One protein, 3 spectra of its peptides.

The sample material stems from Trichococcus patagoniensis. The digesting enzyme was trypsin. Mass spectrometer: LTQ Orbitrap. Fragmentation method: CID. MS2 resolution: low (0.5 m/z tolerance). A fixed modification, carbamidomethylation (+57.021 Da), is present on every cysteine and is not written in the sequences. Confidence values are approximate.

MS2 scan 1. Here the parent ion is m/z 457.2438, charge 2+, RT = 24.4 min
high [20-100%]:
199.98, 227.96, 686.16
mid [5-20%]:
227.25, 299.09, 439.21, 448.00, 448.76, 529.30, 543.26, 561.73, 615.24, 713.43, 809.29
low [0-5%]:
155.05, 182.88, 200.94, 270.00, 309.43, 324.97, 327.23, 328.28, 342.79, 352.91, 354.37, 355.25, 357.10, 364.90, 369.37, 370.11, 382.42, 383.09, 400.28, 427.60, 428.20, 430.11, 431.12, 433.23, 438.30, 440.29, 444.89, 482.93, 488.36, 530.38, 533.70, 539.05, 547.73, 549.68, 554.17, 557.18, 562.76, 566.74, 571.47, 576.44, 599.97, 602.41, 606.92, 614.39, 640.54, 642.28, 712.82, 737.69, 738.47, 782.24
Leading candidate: NIAYSAFK (confidence 85%)
Ion assignments: a2 (199.98), b2 (227.96), b3 (299.09), y5 (615.24), y6 (686.16)

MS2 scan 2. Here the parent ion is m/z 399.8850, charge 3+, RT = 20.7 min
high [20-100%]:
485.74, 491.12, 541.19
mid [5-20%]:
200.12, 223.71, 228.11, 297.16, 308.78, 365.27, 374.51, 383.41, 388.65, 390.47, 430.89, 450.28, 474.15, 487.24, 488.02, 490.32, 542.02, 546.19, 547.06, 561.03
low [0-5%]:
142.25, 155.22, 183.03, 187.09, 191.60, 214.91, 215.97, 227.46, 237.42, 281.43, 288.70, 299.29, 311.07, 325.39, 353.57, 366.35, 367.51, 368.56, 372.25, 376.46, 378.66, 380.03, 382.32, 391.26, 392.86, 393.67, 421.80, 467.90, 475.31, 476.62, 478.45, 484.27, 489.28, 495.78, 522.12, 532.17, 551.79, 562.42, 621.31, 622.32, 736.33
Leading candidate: NIAYSAFKQR (confidence 99%)
Ion assignments: a2 (200.12), b2 (228.11), y5++ (325.39), y7++ (450.28), y8++ (485.74)

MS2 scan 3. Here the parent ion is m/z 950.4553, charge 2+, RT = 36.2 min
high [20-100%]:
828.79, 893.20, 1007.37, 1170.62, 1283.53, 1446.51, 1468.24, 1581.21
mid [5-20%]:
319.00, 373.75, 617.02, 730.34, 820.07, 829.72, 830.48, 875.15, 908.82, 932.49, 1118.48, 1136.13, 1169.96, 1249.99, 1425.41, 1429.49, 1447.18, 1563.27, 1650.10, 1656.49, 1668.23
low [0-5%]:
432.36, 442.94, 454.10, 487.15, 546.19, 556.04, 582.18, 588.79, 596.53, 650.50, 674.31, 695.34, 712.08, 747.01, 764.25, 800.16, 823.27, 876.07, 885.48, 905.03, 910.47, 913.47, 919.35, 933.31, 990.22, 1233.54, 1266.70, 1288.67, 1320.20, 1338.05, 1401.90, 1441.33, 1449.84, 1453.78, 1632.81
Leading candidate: DQPIYLYDQNSMLSGR (confidence 99%)
Ion assignments: y3 (319.00), b4 (454.10), y5-NH3 (546.19), b5 (617.02), b6-H2O (712.08), b6 (730.34), y7 (764.25), y14++ (828.79), b7-H2O or y8-NH3 (875.15), b7 (893.20), y9 (1007.37), b9-H2O (1118.48), y10 (1170.62), b10-NH3 (1233.54), y11 (1283.53), y12-NH3 (1429.49), y12 (1446.51), b12 (1468.24)

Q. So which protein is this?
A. Rhodanese-related sulfurtransferase (C8U37_10719, A0A2T5ILE6).

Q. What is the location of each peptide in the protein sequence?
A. NIAYSAFK (71-78), NIAYSAFKQR (71-80), DQPIYLYDQNSMLSGR (87-102).

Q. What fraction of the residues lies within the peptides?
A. 26 of 133 residues covered (20%).